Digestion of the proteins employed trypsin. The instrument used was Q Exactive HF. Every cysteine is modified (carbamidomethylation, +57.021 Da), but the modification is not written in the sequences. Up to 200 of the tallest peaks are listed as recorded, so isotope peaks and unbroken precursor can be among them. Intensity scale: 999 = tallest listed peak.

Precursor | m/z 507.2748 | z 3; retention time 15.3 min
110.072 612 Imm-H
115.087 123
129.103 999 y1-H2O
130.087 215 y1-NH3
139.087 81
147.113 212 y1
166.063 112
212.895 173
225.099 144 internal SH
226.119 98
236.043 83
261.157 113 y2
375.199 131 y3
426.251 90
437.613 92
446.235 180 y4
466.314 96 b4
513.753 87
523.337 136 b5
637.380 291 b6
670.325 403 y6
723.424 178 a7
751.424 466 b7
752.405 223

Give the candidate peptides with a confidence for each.
RPIVGNNVSHANNK
Chance of being right: 0.99

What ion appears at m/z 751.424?
The identity of the m/z 751.424 peak is b7: the first 7 residues (RPIVGNN), charge 1+.

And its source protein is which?
Large ribosomal subunit protein bL28 (rpmB, S7WY85, Acinetobacter junii), residues 11 to 24.